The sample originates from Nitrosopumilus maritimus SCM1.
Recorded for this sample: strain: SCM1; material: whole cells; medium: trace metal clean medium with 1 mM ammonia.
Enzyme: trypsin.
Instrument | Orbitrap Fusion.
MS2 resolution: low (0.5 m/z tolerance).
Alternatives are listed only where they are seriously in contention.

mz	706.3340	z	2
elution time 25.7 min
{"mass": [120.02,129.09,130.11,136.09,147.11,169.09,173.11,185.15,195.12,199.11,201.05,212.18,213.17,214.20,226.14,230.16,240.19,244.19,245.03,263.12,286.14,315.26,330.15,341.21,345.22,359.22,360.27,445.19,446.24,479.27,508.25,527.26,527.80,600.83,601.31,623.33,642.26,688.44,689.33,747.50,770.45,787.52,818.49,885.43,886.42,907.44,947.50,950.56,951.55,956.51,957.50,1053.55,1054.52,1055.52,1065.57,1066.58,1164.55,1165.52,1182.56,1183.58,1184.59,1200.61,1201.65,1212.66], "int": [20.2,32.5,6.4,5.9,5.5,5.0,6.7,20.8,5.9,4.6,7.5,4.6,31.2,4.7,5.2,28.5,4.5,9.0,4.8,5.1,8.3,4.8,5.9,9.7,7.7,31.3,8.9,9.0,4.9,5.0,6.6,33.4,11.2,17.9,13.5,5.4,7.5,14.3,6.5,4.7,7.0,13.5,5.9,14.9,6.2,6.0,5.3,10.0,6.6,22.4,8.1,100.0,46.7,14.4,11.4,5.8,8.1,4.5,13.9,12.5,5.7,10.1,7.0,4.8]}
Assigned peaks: 147.11 [y1], 508.25 [y4], 623.33 [y5], 770.45 [y6], 956.51 [y7], 1053.55 [y8], 527.26 [y8^2], 1182.56 [y9], 230.16 [b2], 359.22 [b3], 642.26 [b5], 129.09 [y1-H2O], 1164.55 [y9-H2O], 212.18 [b2-H2O], 213.17 [b2-NH3], 341.21 [b3-H2O], 120.02 [imm(F)], 957.50 [y7+i], 1054.52 [y8+i], 1183.58 [y9+i]
Possible sequences:
1. TKEPWFDMTEK, confident
Modified residues: none | Chemical formula: C64H94N14O20S | Theoretical neutral mass: 1410.6490 Da | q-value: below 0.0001 | Source protein: Citrate synthase (Nmar_1099, A9A4L7) | Measured neutral mass: 1410.653 Da | Order not fixed by the main ion series: T1-K2, M8-E10